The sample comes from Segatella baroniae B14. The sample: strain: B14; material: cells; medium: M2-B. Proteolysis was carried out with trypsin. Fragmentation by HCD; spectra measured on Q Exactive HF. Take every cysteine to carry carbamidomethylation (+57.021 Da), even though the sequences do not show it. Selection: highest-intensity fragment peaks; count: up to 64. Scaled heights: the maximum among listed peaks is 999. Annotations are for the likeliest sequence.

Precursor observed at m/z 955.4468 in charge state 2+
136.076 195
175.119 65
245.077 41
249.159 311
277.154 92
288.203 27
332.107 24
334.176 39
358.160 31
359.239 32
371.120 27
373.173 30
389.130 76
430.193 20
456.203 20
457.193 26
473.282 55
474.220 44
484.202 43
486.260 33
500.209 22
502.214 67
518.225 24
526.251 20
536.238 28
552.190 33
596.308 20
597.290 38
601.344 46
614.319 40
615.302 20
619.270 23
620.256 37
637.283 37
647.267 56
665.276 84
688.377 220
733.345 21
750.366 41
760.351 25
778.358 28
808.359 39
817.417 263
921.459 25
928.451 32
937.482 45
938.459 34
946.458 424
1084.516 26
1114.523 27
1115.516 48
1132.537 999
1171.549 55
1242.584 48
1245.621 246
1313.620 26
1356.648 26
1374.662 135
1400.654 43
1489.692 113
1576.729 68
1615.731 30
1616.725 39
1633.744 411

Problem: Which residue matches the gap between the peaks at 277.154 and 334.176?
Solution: Measured gap 57.022 versus residue mass 57.021: a match to glycine (G).

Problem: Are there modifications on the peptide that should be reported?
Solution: Negative.

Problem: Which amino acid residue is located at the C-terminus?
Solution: R = arginine.

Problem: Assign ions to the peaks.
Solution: 136.076 [imm(Y)], 175.119 [y1], 245.077 [internal DE], 249.159 [a2], 277.154 [b2], 288.203 [y2], 332.107 [internal SDE], 334.176 [b3], 358.160 [internal DEI], 359.239 [y3], 373.173 [internal IGSD], 389.130 [internal GSDE], 473.282 [y4], 518.225 [b5-H2O], 536.238 [b5], 601.344 [y5], 637.283 [a6], 647.267 [b6-H2O], 665.276 [b6], 688.377 [y6], 750.366 [a7], 760.351 [b7-H2O], 778.358 [b7], 817.417 [y7], 928.451 [y8-H2O], 946.458 [y8], 1114.523 [y9-H2O], 1115.516 [y9-NH3], 1132.537 [y9], 1245.621 [y10], 1356.648 [y11-H2O], 1374.662 [y11], 1489.692 [y12], 1576.729 [y13], 1615.731 [y14-H2O], 1616.725 [y14-NH3], 1633.744 [y14]

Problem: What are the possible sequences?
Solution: YIGSDEIWEESQNAIR
Match confidence: confident, 99%
Apparently also in the isolation window: FSFESAASYLSDDKDTK (2+), giving 1084.516 [y9], 1171.549 [y10], 1242.584 [y11], 1313.620 [y12], 1400.654 [y13]